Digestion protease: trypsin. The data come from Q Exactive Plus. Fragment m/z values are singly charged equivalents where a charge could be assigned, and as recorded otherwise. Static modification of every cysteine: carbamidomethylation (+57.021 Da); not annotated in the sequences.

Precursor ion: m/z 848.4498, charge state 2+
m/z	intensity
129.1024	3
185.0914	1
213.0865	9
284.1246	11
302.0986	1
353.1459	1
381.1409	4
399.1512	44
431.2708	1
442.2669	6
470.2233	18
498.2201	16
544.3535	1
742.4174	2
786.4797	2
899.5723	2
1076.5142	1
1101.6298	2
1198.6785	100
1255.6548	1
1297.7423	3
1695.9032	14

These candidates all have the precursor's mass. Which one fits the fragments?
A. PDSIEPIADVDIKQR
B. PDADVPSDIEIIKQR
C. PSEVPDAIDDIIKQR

B fits best.

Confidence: very high, 99%
What each peak is: 185.0914 a2; 213.0865 b2; 284.1246 b3; 302.0986 int(DAD); 381.1409 b4-H2O; 399.1512 b4; 431.2708 y3; 470.2233 a5; 498.2201 b5; 544.3535 y4; 742.4174 y13(2+); 786.4797 y6; 899.5723 y7; 1101.6298 y9; 1198.6785 y10; 1297.7423 y11